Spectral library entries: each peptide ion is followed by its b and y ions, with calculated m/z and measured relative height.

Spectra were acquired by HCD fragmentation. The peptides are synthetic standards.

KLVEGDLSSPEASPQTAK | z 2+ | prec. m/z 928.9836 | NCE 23
{341.2547, 1} "b3"
{470.2973, 2} "b4"
{544.3090, 4} "y5"
{631.3409, 2} "y6"
{642.3457, 3} "b6"
{702.3781, 1} "y7"
{755.4298, 3} "b7"
{808.3941, 2} "y16 2+"
{842.4618, 2} "b8"
{855.9308, 1} "b17 2+"
{864.9362, 2} "y17 2+"
{928.4734, 100} "y9"
{1015.5055, 3} "y10"
{1102.5375, 4} "y11"
{1215.6216, 3} "y12"
{1226.6263, 1} "b12"
{1313.6583, 3} "b13"
{1387.6699, 3} "y14"
{1516.7125, 2} "y15"
{1615.7810, 1} "y16"

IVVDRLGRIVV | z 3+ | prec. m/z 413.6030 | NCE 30
{118.0863, 7} "y1"
{213.1598, 5} "b2"
{406.7769, 14} "y7 2+"
{455.2851, 3} "b8 2+"
{464.2903, 25} "y8 2+"
{513.8246, 100} "y9 2+"
{543.3613, 3} "y5"
{563.3588, 65} "y10 2+"
{656.4454, 6} "y6"

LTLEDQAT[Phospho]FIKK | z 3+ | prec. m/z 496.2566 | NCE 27
{147.1128, 25} "y1"
{215.1390, 100} "b2"
{275.2078, 12} "y2"
{388.2918, 4} "y3"
{457.2657, 5} "b4"
{515.7521, 21} "y8 2+"
{535.3602, 12} "y4"
{580.2734, 25} "y9 2+"
{636.8154, 100} "y10 2+"
{687.3392, 70} "y11 2+"
{787.4114, 10} "y6"
{915.4700, 6} "y7"
{1030.4969, 22} "y8"
{1159.5394, 10} "y9"

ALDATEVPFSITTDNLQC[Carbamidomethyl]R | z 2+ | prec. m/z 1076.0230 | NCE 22
{300.1554, 2} "b3"
{335.1496, 5} "y2"
{371.1925, 3} "b4"
{463.2082, 6} "y3"
{472.2402, 7} "b5"
{576.2922, 2} "y4"
{601.2828, 23} "b6"
{690.3351, 5} "y5"
{700.3512, 82} "b7"
{726.3510, 5} "y12 2+"
{775.8852, 6} "y13 2+"
{797.4039, 2} "b8"
{805.3621, 5} "y6"
{890.9304, 1} "y15 2+"
{906.4098, 6} "y7"
{926.4489, 2} "y16 2+"
{944.4724, 3} "b9"
{983.9624, 1} "y17 2+"
{1007.4575, 20} "y8"
{1031.5044, 2} "b10"
{1120.5415, 6} "y9"
{1144.5885, 5} "b11"
{1207.5736, 7} "y10"
{1245.6361, 2} "b12"
{1354.6420, 2} "y11"
{1451.6947, 100} "y12"
{1550.7632, 7} "y13"
{1679.8058, 2} "y14"

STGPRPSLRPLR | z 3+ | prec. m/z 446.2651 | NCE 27
{175.1190, 67} "y1"
{189.0870, 80} "b2"
{327.7241, 13} "y5 2+"
{385.2558, 73} "y3"
{419.7665, 47} "y7 2+"
{476.7698, 100} "b9 2+"
{499.2623, 13} "b5"
{574.8542, 27} "y10 2+"
{581.8382, 93} "b11 2+"

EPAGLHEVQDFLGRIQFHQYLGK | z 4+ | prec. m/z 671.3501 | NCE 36
{147.1128, 52} "y1"
{159.1128, 4} "y3 2+"
{204.1343, 100} "y2"
{227.1026, 6} "b2"
{303.1557, 10} "b6 2+"
{317.2183, 63} "y3"
{373.2032, 11} "y6 2+"
{480.2816, 72} "y4"
{487.2771, 8} "y12 3+"
{536.2999, 17} "y13 3+"
{567.3087, 7} "y9 2+"
{605.3042, 7} "b6"
{608.3402, 49} "y5"
{650.3513, 7} "y16 3+"
{673.8701, 62} "y11 2+"
{692.3535, 38} "b18 3+"
{730.4120, 85} "y12 2+"
{739.0518, 20} "y18 3+"
{745.3992, 30} "y6"
{803.9463, 51} "y13 2+"
{819.4326, 14} "y21 3+"
{831.9335, 6} "b15 2+"
{833.4152, 7} "b8"
{861.4597, 58} "y14 2+"
{892.4676, 13} "y7"
{925.4890, 30} "y15 2+"
{961.4738, 21} "b9"
{975.0233, 15} "y16 2+"
{1039.5446, 13} "y17 2+"
{1133.6102, 7} "y9"

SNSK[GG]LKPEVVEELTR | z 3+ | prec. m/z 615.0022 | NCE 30
{175.1190, 13} "y1"
{202.0822, 41} "b2"
{276.1666, 11} "y2"
{289.1143, 8} "b3"
{373.7058, 8} "y6 2+"
{386.7192, 3} "b6 2+"
{389.2507, 18} "y3"
{499.7669, 5} "b8 2+"
{518.2933, 46} "y4"
{531.2521, 6} "b4"
{536.2877, 49} "y9 2+"
{549.3011, 10} "b9 2+"
{598.8353, 5} "b10 2+"
{600.3351, 30} "y10 2+"
{644.3362, 22} "b5"
{647.3359, 100} "y5"
{656.8772, 12} "y11 2+"
{746.4043, 73} "y6"
{772.4312, 4} "b6"
{777.9461, 30} "y12 2+"
{821.4622, 97} "y13 2+"
{845.4727, 29} "y7"
{878.4836, 8} "y14 2+"
{974.5153, 12} "y8"
{998.5266, 7} "b8"
{1071.5681, 64} "y9"
{1097.5950, 8} "b9"
{1199.6631, 6} "y10"
{1312.7471, 3} "y11"

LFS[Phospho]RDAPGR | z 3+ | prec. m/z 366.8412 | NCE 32
{165.1002, 17} "y3 2+"
{175.1190, 69} "y1"
{232.1404, 26} "y2"
{261.1598, 5} "b2"
{329.1932, 95} "y3"
{336.1828, 29} "y6 2+"
{400.2303, 100} "y4"
{515.2573, 43} "y5"

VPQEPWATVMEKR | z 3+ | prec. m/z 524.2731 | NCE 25
{175.1190, 17} "y1"
{197.1284, 17} "b2"
{303.2139, 17} "y2"
{382.2102, 25} "y6 2+"
{454.2296, 17} "b4"
{559.2948, 58} "y9 2+"
{563.2970, 67} "y4"
{623.8161, 33} "y10 2+"
{662.3654, 25} "y5"
{687.8453, 75} "y11 2+"
{736.3718, 100} "y12 2+"
{737.3617, 42} "b6"
{763.4131, 33} "y6"
{808.3988, 17} "b7"

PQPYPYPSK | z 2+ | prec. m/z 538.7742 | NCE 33
{147.1128, 7} "y1"
{226.1186, 95} "b2"
{234.1448, 5} "y2"
{331.1976, 56} "y3"
{377.6921, 1} "y6 2+"
{426.2185, 4} "y7 2+"
{486.2347, 5} "b4"
{494.2609, 6} "y4"
{583.2875, 1} "b5"
{591.3137, 65} "y5"
{746.3508, 4} "b6"
{754.3770, 11} "y6"
{851.4298, 100} "y7"

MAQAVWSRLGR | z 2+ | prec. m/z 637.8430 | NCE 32
{175.1190, 69} "y1"
{203.0849, 35} "b2"
{232.1404, 17} "y2"
{331.1435, 96} "b3"
{345.2245, 31} "y3"
{387.7221, 13} "y6 2+"
{402.1806, 100} "b4"
{437.2563, 13} "y7 2+"
{472.7749, 20} "y8 2+"
{501.2490, 33} "b5"
{536.8041, 67} "y9 2+"
{572.3227, 72} "y10 2+"
{588.3576, 22} "y5"
{687.3283, 9} "b6"
{774.4370, 52} "y6"
{873.5054, 26} "y7"
{930.4614, 22} "b8"
{944.5425, 28} "y8"
{1043.5455, 9} "b9"
{1072.6011, 15} "y9"
{1100.5670, 43} "b10"